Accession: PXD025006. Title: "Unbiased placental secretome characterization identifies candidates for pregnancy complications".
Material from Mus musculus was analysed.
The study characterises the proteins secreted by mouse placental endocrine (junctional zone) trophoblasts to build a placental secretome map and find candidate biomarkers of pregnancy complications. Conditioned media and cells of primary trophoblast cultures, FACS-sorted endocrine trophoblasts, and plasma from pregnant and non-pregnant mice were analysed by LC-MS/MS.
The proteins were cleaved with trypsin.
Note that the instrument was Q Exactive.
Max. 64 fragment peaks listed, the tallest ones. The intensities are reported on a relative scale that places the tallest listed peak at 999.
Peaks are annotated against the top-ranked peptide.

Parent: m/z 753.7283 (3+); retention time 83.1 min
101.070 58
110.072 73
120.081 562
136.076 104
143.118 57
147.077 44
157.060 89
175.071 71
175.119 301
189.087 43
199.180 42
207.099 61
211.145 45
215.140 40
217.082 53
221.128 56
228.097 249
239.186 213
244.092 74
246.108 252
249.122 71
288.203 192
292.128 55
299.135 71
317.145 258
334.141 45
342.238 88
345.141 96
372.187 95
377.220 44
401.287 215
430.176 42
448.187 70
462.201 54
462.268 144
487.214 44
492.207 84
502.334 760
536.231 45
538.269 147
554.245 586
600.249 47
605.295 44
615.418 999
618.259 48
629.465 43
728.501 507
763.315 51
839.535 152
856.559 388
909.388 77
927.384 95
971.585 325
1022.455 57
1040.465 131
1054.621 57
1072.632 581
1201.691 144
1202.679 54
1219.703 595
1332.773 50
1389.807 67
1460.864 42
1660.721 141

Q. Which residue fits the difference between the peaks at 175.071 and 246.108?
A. The gap amounts to 71.037; the matching residue is alanine (A) at residue mass 71.037.

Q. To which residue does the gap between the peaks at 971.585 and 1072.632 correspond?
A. Difference 101.047, in line with threonine (T) (residue mass 101.048).

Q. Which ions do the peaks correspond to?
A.
175.119 → y1 +R
288.203 → y2 +L
401.287 → y3 +L
502.334 → y4 +T
615.418 → y5 +L
728.501 → y6 +L
856.559 → y7 +Q
971.585 → y8 +D
1072.632 → y9 +T
1219.703 → y10 +F
1389.807 → y12 +GI
175.071 → b2 +SS
246.108 → b3 +A
317.145 → b4 +A
448.187 → b5 +M
927.384 → b10
1040.465 → b11 +I
839.535 → y7-NH3
1054.621 → y9-H2O
1201.691 → y10-H2O
1202.679 → y10-NH3
157.060 → b2-H2O
228.097 → b3-H2O
299.135 → b4-H2O
430.176 → b5-H2O
618.259 → b7-H2O
1022.455 → b11-H2O
147.077 → a2
189.087 → internal ST
215.140 → internal LT
217.082 → internal TD
221.128 → internal FT-CO
244.092 → internal DQ
249.122 → internal FT
292.128 → internal YAG
345.141 → internal TDQ
492.207 → internal FTDQ
101.070 → Imm-Q
120.081 → Imm-F
136.076 → Imm-Y

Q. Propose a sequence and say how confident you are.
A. SSAAMSTYAGIFTDQLLTLLR
Probability: 0.99